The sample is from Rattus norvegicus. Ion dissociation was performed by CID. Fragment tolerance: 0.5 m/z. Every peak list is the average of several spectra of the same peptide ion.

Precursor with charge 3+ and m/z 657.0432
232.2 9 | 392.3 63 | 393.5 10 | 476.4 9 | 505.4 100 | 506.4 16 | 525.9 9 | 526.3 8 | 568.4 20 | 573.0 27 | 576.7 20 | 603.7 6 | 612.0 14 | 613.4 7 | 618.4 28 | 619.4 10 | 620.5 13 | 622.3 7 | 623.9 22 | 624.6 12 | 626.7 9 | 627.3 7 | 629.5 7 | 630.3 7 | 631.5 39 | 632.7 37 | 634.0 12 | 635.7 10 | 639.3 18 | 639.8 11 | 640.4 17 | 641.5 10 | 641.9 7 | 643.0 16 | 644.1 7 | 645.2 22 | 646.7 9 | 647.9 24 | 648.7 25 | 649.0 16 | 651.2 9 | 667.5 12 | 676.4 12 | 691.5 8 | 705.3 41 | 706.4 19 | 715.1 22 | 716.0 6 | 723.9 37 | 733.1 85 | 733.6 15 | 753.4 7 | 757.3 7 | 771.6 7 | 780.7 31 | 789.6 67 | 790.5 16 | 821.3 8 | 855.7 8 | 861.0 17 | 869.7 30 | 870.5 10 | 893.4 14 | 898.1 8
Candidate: VPSVKPLESLTLSLLC[+57.0215]GR
Reliability: 0.99
Mods: carbamidomethylation on C16
Intensity explained: 46%
Bonds covered: 8 of 17
Labelled peaks:
* 232.2 = y2
* 392.3 = y3
* 505.4 = y4
* 618.4 = y5
* 705.3 = y6
* 525.9 = b10^2
* 576.7 = b11^2
* 676.4 = b13^2
* 733.1 = b14^2
* 789.6 = b15^2
* 869.7 = b16^2
* 898.1 = b17^2
* 780.7 = b15-H2O^2
* 651.2 = precursor-H2O^3
* 506.4 = y4+i
* 619.4 = y5+i
* 706.4 = y6+i